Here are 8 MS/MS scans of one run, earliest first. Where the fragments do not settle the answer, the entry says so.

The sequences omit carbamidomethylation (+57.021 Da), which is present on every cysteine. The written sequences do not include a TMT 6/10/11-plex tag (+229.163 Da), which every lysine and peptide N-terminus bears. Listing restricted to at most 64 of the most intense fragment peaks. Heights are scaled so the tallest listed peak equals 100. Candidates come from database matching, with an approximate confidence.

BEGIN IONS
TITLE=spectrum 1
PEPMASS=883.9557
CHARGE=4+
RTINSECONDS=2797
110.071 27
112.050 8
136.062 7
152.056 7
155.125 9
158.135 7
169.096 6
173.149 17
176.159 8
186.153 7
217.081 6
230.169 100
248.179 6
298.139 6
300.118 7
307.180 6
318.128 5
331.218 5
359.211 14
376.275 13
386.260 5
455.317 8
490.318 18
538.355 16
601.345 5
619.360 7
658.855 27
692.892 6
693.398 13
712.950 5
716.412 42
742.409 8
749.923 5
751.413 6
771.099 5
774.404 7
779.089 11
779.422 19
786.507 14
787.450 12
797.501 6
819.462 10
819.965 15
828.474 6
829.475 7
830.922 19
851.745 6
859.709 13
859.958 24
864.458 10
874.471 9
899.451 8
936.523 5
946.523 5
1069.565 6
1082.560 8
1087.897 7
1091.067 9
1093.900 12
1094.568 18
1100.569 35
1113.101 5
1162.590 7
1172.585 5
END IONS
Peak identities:
376.275 → y1
490.318 → y2
619.360 → y3
716.412 → y4
787.450 → y5
874.471 → y6
1100.569 → y8
359.211 → b1
601.345 → b6^2
658.855 → b7^2
830.922 → b10^2
899.451 → b11^2
751.413 → b13^3
1082.560 → y8-18
819.462 → y11-98^2
331.218 → a1
298.139 → int APE
110.071 → imm. H
230.169 → intact tag
819.965 → y11-98^2 13C
Likeliest peptide: EVEKQEDTENHPKT(ph)PESAPENK (confidence 98%)
Modified residues: phosphorylation on T14 | Explained intensity: 50% | Residues the ladder does not order: V2-E6, T8-N10, P12-K13, P15-E16

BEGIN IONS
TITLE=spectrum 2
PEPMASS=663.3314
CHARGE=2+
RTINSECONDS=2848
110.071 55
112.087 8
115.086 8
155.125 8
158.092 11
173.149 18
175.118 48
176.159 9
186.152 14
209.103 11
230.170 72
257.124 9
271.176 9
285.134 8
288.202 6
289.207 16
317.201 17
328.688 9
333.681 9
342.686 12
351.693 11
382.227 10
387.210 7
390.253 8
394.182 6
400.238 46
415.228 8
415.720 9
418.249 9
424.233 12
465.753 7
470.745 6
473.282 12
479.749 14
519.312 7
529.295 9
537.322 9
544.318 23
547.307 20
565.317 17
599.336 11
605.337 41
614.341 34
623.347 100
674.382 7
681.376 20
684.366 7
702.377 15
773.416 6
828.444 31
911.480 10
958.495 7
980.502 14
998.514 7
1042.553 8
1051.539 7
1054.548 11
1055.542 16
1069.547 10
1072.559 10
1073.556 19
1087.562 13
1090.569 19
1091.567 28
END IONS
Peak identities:
175.118 → y1
288.202 → y2
473.282 → y4
544.318 → y5
681.376 → y6
828.444 → y7
317.201 → b1
158.092 → y1-17
271.176 → y2-17
911.480 → y8-98
400.238 → b2-98
547.307 → b3-98
684.366 → b4-98
342.686 → b4-98^2
470.745 → b7-98^2
289.207 → a1
614.341 → parent-98^2
257.124 → int AGQ
394.182 → int HAGQ
110.071 → imm. H
112.087 → imm. R-17
230.170 → intact tag
Likeliest peptide: ST(ph)FHAGQLR (confidence 99%)
Modified residues: phosphorylation on T2 | Explained intensity: 45% | Residues the ladder does not order: G6-Q7

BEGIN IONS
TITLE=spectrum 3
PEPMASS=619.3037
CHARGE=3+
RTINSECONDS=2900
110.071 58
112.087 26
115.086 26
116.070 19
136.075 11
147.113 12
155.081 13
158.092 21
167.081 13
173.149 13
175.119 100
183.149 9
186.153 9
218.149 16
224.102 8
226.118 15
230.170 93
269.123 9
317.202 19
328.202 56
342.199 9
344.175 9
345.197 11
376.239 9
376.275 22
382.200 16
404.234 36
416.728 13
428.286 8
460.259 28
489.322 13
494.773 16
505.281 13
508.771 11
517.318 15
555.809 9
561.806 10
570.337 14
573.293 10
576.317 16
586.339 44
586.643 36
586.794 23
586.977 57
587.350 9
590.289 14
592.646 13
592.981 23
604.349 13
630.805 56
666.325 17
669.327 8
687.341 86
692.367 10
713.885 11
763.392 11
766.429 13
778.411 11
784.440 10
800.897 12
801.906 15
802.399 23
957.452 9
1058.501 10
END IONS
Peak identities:
175.119 → y1
590.289 → y6
687.341 → y7
344.175 → y7^2
586.794 → y11^2
317.202 → b1
404.234 → b2
517.318 → b3
158.092 → y1-17
669.327 → y7-18
957.452 → y9-17
1058.501 → y10-17
586.339 → b4-98
784.440 → b6-98
692.367 → b12-98^2
376.239 → a2
489.322 → a3
586.643 → parent-98^3
112.087 → imm. R-17
230.170 → intact tag
586.977 → parent-98^3 13C
Likeliest peptide: SSLS(ph)PTMRPGTGAER (confidence 98%)
Modified residues: phosphorylation on S4 | Explained intensity: 47% | Residues the ladder does not order: P5-R8, G10-E14

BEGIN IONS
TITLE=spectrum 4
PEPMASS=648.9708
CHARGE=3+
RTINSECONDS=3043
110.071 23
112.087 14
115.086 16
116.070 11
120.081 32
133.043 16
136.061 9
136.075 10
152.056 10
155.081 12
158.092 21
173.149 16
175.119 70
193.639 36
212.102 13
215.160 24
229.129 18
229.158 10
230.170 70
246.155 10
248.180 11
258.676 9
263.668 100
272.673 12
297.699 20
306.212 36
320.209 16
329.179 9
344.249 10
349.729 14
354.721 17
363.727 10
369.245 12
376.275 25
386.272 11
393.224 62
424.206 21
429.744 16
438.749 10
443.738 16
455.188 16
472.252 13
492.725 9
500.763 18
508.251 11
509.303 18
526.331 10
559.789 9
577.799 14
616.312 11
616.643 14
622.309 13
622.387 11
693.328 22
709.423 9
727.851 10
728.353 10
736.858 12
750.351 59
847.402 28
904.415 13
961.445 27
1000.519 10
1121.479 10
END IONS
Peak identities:
175.119 → y1
246.155 → y2
393.224 → y3
508.251 → y4
693.328 → y6
750.351 → y7
847.402 → y8
424.206 → y8^2
961.445 → y10
1121.479 → y11
386.272 → b1
193.639 → b1^2
229.158 → b2^2
492.725 → b6^2
158.092 → y1-17
229.129 → y2-17
526.331 → b3-98
263.668 → b3-98^2
320.209 → b4-98^2
363.727 → b5-98^2
443.738 → b6-98^2
472.252 → b7-98^2
1000.519 → b8-98
500.763 → b8-98^2
577.799 → b10-98^2
727.851 → b13-98^2
616.312 → parent-98^3
155.081 → int GP
212.102 → int GGP
455.188 → int PGGQD
112.087 → imm. R-17
120.081 → imm. F
133.043 → imm. C(cam)
230.170 → intact tag
616.643 → parent-98^3 13C
728.353 → b13-98^2 13C
Likeliest peptide: RAS(ph)LSCGGPGGQDFAR (confidence 95%)
Modified residues: phosphorylation on S3 | Explained intensity: 68% | Residues the ladder does not order: S3-S5, G11-Q12

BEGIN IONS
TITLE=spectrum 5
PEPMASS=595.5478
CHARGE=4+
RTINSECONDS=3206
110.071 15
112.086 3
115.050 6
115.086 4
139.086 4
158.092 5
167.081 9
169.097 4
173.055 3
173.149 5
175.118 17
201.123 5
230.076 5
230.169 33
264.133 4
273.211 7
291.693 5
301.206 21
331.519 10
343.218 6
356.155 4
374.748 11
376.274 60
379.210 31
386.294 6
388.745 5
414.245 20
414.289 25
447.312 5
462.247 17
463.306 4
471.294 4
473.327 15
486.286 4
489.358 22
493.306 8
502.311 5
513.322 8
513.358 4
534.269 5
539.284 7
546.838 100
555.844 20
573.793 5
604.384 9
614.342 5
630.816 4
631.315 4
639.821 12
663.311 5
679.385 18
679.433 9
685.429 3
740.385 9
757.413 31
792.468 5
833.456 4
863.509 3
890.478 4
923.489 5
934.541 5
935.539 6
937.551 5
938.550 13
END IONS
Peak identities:
376.274 → y1
489.358 → y2
604.384 → y3
833.456 → y6
890.478 → y7
757.413 → b4
379.210 → b4^2
740.385 → b4-17
923.489 → b6-98
462.247 → b6-98^2
539.284 → b8-98^2
639.821 → b10-98^2
230.076 → int GGD
356.155 → int PGSN
112.086 → imm. R-17
230.169 → intact tag
Likeliest peptide: RQQDPS(ph)PGSNLGGGDDLK (confidence 99%)
Modified residues: phosphorylation on S6 | Explained intensity: 35% | Residues the ladder does not order: R1-D4, P5-L11, G13-D15

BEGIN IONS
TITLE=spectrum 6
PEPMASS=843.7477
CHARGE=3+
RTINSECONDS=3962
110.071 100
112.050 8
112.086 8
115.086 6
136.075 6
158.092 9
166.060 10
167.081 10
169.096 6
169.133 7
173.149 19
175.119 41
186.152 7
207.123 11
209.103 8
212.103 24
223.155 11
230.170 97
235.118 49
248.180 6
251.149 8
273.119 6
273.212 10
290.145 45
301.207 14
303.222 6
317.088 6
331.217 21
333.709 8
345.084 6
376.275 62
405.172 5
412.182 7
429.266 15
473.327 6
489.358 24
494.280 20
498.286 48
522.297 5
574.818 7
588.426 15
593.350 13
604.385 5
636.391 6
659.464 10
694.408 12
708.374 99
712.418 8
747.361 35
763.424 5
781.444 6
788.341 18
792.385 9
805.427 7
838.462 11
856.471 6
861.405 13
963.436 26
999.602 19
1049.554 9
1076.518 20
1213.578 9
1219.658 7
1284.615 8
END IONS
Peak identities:
175.119 → y1
290.145 → y2
861.405 → y8
301.207 → b1
429.266 → b2
792.385 → b5
158.092 → y1-17
273.119 → y2-17
498.286 → b3-98
694.408 → b5-98
781.444 → b6-98
838.462 → b7-98
1049.554 → b9-98
1219.658 → b11-98
273.212 → a1
110.071 → imm. H
112.086 → imm. R-17
230.170 → intact tag
Likeliest peptide: AQS(ph)PVSGPNVAHLTDGATLNDR (confidence 98%)
Modified residues: phosphorylation on S3 | Explained intensity: 40% | Residues the ladder does not order: S3-V5, S6-T14, D15-N20

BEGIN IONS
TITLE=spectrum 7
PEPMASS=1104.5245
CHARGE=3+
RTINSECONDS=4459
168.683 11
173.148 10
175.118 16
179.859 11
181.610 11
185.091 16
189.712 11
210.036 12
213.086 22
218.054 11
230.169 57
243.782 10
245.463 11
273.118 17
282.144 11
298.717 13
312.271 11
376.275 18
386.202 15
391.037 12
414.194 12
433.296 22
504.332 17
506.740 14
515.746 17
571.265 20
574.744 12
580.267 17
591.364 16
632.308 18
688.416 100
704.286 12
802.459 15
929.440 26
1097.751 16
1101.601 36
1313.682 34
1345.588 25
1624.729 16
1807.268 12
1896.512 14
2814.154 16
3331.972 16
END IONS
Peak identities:
376.275 → y1
433.296 → y2
504.332 → y3
591.364 → y4
688.416 → y5
802.459 → y6
1101.601 → y9
1313.682 → y11
632.308 → b4
929.440 → b7-98
1345.588 → b11-98
185.091 → int PS
213.086 → int PD
273.118 → int SGQ
386.202 → int SGQL
414.194 → int PTTN
230.169 → intact tag
Likeliest peptide: EEGSLS(ph)DTEADAVSGQLPDPTTNPSAGK (confidence 75%) or EEGSLSDT(ph)EADAVSGQLPDPTTNPSAGK (confidence 10%)
The doubt is over which residue is modified.

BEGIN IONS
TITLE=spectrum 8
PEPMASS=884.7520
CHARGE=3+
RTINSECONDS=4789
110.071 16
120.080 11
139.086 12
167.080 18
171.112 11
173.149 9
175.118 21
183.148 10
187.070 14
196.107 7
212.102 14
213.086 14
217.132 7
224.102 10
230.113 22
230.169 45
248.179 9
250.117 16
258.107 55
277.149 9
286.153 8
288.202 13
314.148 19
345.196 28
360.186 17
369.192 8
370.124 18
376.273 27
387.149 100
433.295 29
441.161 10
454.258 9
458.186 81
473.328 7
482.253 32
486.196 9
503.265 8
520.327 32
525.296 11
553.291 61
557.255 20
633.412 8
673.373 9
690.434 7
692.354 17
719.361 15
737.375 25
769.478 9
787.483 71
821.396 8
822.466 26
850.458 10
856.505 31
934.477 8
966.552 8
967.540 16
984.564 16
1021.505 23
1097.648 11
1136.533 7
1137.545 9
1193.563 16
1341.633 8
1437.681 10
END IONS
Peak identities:
175.118 → y1
288.202 → y2
692.354 → y6
821.396 → y7
934.477 → y8
1021.505 → y9
1136.533 → y10
1193.563 → y11
1437.681 → y13
345.196 → b1
482.253 → b2
553.291 → b3
277.149 → b3^2
737.375 → b5
369.192 → b5^2
850.458 → b6
360.186 → b5-18^2
454.258 → a2
525.296 → a3
822.466 → a6
110.071 → imm. H
120.080 → imm. F
230.169 → intact tag
1137.545 → y10 13C
Likeliest peptide: DHAPSIPTS(ph)PFGDSLESSTELR (confidence 80%) or DHAPSIPT(ph)SPFGDSLESSTELR (confidence 20%)
The doubt is over which residue is modified.

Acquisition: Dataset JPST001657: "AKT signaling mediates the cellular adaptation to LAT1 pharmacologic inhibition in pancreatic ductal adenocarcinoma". The sample material stems from Homo sapiens. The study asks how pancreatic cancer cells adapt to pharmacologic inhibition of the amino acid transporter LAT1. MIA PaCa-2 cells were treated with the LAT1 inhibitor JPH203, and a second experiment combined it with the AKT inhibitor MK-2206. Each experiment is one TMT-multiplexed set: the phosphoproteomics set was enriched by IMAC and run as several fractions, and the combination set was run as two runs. The proteins had been digested by trypsin. Recorded on Q Exactive.